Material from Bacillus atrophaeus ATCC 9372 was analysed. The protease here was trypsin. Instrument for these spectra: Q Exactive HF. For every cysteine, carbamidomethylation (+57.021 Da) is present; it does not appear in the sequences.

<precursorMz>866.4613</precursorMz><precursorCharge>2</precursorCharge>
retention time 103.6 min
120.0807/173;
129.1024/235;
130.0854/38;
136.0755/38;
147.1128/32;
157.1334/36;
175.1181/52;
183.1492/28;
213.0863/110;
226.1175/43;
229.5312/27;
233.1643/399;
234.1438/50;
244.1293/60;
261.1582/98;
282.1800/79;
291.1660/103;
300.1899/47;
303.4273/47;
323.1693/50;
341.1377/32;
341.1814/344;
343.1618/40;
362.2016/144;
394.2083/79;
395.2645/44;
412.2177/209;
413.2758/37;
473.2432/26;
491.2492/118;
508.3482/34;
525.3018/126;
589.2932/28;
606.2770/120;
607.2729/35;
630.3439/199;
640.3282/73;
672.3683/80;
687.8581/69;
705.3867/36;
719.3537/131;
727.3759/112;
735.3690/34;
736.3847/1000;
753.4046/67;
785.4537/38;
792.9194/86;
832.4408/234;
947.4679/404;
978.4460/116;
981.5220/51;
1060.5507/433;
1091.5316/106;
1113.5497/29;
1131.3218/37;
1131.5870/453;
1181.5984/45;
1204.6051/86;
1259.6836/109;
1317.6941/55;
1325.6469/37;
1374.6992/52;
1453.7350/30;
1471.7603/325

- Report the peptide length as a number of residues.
  Its length is 16 residues.

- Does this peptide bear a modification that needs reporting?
  No modification to report.

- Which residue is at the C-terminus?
  Lysine (K).

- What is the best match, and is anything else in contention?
  FLPDKAIDLIDEAGSK
Confidence in the match: confident, 99%

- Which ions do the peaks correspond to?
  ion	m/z
imm(F)	120.0807
y1-H2O+	129.1024
y1-NH3+	130.0854
y1+	147.1128
int PD	213.0863
a2+	233.1643
y2+	234.1438
int DK	244.1293
b2+	261.1582
y3+	291.1660
int PDK	341.1814
y4+	362.2016
int PDKA	412.2177
b4+	473.2432
y5+	491.2492
int PDKAI	525.3018
y6+	606.2770
y12++	630.3439
int PDKAID	640.3282
b6+	672.3683
y13++	687.8581
y7+	719.3537
y14-H2O++	727.3759
y14++	736.3847
b7+	785.4537
y15++	792.9194
y8+	832.4408
y9+	947.4679
y10+	1060.5507
y11+	1131.5870
y12+	1259.6836
y13+	1374.6992
y14-H2O+	1453.7350
y14+	1471.7603

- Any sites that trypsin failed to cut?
  1 found, after K5.